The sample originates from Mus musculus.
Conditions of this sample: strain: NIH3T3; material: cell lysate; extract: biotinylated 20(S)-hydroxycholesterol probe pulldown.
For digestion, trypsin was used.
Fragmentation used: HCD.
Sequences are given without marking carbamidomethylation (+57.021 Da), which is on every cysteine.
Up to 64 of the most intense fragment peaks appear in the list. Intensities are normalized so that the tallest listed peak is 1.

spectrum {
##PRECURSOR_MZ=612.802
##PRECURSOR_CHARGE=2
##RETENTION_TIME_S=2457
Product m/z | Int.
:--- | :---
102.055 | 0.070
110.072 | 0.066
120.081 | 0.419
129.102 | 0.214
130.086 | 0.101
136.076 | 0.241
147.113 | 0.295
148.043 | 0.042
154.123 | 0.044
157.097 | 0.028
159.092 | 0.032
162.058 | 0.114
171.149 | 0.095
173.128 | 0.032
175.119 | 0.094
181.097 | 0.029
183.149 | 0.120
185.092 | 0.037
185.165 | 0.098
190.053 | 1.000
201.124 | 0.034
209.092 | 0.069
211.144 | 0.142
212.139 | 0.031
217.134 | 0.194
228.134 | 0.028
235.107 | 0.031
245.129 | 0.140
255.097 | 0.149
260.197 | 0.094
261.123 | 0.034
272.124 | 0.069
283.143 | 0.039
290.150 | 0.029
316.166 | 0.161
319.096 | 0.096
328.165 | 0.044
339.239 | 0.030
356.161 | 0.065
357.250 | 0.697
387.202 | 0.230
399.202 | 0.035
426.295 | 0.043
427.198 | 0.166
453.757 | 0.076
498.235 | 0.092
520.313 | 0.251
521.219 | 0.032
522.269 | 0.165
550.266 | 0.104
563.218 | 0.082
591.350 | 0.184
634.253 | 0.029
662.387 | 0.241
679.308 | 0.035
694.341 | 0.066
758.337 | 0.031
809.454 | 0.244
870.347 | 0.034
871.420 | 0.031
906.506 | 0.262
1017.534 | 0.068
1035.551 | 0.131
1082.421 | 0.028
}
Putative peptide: (ac)-M(ox)EPFAAYPLK
Confidence: 99%
Formula: C58H85N11O16S | Theoretical neutral mass: 1223.5896 Da | Explained intensity: 78% | Cleavages seen: 9 of 9 | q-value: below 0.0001 | From protein: Probable glutathione peroxidase 8 (Gpx8, Q9D7B7) | Neutral mass: 1223.589 Da
Fragment ions:
mz,ion
102.055,imm E
120.081,imm F
129.102,y(1)-18
130.086,y(1)-17
136.076,imm Y
147.113,y(1)
162.058,a(1)
183.149,int(PL-28)
190.053,b(1)
211.144,int(PL)
217.134,int(PF-28)
235.107,int(AY)
245.129,int(PF)
255.097,b(2)-64
260.197,y(2)
261.123,int(YP)
290.150,int(FAA)
316.166,int(PFA)
319.096,b(2)
339.239,y(3)-18
357.250,y(3)
387.202,int(PFAA)
453.757,y(8)^2
520.313,y(4)
550.266,int(PFAAY)
563.218,b(4)
591.350,y(5)
634.253,b(5)
662.387,y(6)
809.454,y(7)
906.506,y(8)
1017.534,y(9)-18
1035.551,y(9)